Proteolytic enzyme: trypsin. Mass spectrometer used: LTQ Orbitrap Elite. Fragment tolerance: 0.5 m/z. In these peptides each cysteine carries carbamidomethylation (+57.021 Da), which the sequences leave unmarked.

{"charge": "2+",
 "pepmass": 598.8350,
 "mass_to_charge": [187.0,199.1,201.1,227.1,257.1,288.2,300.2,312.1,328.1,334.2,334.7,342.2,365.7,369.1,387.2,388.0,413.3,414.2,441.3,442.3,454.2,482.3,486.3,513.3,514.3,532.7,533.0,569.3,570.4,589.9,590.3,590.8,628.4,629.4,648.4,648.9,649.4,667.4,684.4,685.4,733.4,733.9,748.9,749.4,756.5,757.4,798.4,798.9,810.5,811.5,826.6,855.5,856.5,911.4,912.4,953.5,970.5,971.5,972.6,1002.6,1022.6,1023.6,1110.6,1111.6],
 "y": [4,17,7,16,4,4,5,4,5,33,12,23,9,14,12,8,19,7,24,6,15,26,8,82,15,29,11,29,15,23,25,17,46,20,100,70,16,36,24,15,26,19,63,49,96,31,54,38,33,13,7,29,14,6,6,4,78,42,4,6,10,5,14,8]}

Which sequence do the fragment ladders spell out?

Precursor at m/z 598.8350 and 2+, hence neutral mass 1195.655 Da.

y ions: C-terminus first, starting mass water plus a proton (19.018):
y2 288.2: +269.2 = possibly L/I + R (order not shown)
y4 513.3: +225.1 = possibly K/Q + P (order not shown)
y5 628.4: +115.1 = D
y6 756.5: +128.1 = K/Q
y7 855.5: +99.0 = V
y8 970.5: +115.0 = D
Taking the last y ion from MH+ leaves 226.2 = possibly E + P, or L/I + L/I (order not shown)

From the N-terminus, the b series, with one proton (1.007) as its origin:
b2 227.1: +226.1 = possibly E + P, or L/I + L/I (order not shown)
b3 342.2: +115.1 = D
b4 441.3: +99.1 = V
b5 569.3: +128.0 = K/Q
b6 684.4: +115.1 = D
b? 1022.6: +338.2 = unidentified residues
From the last b ion to the whole peptide (MH+ - H2O): 156.1 = R

The complement of y 288.2 lies 113.1 from b 1022.6: L/I

These singly charged ions give only part of the sequence: [226.1]DV(K/Q)D[225.1]LR. Any L could be I.

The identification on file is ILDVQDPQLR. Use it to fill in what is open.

226.1 Da is IL, whose residues add up to 226.168.
225.1 Da is PQ, whose residues add up to 225.111.
Whole peptide: calculated 1195.656 Da, measured 1195.655.

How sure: very high, 99%
Peak annotations: 199.1 [a2], 227.1 [b2], 288.2 [y2], 342.2 [b3], 413.3 [a4], 441.3 [b4], 442.3 [b4+i], 513.3 [y4], 514.3 [y4+i], 569.3 [b5], 589.9 [p-H2O(2+)], 628.4 [y5], 629.4 [y5+i], 684.4 [b6], 756.5 [y6], 757.4 [y6+i], 855.5 [y7], 856.5 [y7+i], 953.5 [y8-NH3], 970.5 [y8], 971.5 [y8+i], 1022.6 [b9], 1023.6 [b9+i]